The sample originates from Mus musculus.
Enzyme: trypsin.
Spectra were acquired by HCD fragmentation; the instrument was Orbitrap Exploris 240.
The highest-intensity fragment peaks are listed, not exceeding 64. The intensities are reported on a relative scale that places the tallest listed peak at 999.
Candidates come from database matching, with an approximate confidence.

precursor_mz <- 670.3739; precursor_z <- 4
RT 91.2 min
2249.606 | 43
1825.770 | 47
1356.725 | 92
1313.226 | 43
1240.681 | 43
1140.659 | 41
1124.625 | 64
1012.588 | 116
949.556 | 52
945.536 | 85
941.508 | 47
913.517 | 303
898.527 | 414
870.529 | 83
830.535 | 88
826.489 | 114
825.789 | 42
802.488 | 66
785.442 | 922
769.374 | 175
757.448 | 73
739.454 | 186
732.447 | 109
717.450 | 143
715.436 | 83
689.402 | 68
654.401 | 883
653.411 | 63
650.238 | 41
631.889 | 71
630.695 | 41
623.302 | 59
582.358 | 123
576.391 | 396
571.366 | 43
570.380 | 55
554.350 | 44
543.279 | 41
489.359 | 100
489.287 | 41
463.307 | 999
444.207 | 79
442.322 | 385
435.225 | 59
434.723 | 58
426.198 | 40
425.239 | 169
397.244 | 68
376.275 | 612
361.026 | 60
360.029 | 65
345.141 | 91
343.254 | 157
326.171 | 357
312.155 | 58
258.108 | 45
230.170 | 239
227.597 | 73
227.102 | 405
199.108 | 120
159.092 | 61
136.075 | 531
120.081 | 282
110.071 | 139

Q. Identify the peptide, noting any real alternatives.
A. [+229.1629]-LVPDMIPEVVSEQVSSYLSK[+229.1629] - confident, 99%

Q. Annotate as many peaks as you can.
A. y1 at 376.275; y2 at 463.307; y3 at 576.391; y4 at 739.454; y5 at 826.489; y6 at 913.517; y7 at 1012.588; y10 at 1356.725; b1 at 343.254; b2 at 442.322; b4 at 654.401; b5 at 785.442; b6 at 898.527; b8 at 1124.625; a5 at 757.448; a6 at 870.529; int PE-CO at 199.108; int PE at 227.102; int EQ at 258.108; int VPD at 312.155; int PEV at 326.171; int SEQ at 345.141; int PEVV at 425.239; int VSEQ at 444.207; immonium Y at 136.075; cleaved tag at 230.170